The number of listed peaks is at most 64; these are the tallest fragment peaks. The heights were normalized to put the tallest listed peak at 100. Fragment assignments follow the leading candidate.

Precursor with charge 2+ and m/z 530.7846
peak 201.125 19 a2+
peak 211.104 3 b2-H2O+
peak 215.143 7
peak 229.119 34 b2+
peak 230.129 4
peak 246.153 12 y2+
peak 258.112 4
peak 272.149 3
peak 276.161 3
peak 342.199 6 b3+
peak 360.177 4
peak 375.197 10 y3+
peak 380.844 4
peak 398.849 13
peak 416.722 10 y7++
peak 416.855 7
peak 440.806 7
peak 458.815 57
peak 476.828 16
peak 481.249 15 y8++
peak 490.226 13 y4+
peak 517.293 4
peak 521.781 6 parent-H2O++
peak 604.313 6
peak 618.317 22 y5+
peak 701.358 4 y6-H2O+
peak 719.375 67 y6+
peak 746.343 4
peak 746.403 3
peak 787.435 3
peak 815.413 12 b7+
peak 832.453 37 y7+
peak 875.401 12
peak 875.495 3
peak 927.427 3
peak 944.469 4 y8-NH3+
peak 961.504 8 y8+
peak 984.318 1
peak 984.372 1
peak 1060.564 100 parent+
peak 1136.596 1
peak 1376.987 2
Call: VEITKDEAR
Confidence: very strong
Close rivals: -
Formula: C44H77N13O17
Order taken from the database: A8-R9

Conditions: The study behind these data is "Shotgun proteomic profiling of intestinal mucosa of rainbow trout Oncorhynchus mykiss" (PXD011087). The biological source of the sample is Oncorhynchus mykiss. Rainbow trout were bath-exposed to Yersinia ruckeri biotype 1 (CSF007-82) or biotype 2 (A7959-11), or mock-exposed to sterile broth, and the posterior intestinal mucosa was sampled to profile proteome changes. Pools of three fish form three biological replicates per group; these runs are the information-dependent acquisition runs at 3 days post exposure. Sample details: material: posterior intestinal mucosa; treatment: Yersinia ruckeri biotype 2 (A7959-11) bath exposure; time: 3 days post exposure; extract: FASP tryptic digest. Proteolysis was carried out with trypsin. Analysis was carried out on TripleTOF 5600.